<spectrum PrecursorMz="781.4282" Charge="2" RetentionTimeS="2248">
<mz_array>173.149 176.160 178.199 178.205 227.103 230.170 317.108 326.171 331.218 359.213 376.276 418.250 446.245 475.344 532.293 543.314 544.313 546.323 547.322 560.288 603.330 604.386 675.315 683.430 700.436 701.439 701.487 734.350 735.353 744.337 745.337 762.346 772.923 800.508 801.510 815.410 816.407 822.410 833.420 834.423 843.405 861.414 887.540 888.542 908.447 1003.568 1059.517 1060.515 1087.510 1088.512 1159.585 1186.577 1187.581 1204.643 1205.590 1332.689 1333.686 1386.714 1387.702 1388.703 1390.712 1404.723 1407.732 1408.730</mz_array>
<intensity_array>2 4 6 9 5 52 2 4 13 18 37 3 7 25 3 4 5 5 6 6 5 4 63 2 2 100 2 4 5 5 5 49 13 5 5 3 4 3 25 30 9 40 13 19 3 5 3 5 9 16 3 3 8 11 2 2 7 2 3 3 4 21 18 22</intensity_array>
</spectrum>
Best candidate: (tmt)-ESNDSVPEVK(tmt)
Match confidence: 99%
Modified residues: a TMT 6/10/11-plex tag on the N-terminus and a TMT 6/10/11-plex tag on K10
Chemical formula: C61[13C]8H114N14[15N]2O24
Calculated monoisotopic mass: 1560.8401 Da
Intensity explained: 65%
Backbone bonds with an ion: 9 of 9
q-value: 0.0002
Precursor neutral mass: 1560.842 Da
Stretches of unproven order: none
Peaks accounted for: int PE (227.103); whole tag (230.170); int SND (317.108); int VPE (326.171); a1 (331.218); b1 (359.213); y1 (376.276); a2 (418.250); b2 (446.245); y2 (475.344); a3 (532.293); b3 (560.288); y3 (604.386); b4 (675.315); y4-H2O (683.430); y4 (701.439); a5 (734.350); b5-H2O (744.337); b5 (762.346); y5 (800.508); a6 (833.420); b6-H2O (843.405); b6 (861.414); y6 (887.540); a8 (1059.517); b8 (1087.510); b9 (1186.577)

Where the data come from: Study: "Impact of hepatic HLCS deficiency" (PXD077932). The sample was sourced from Mus musculus. Sample conditions: run type: fraction series; material: liver; genotype: Hlcs floxed; time: 24 h fasted; tmt mix: eGFP-injected control and iCre-injected Hlcs liver knockout; fraction: 11. Protein digestion was performed with trypsin. Note that the data were acquired on Orbitrap Fusion Lumos with HCD fragmentation.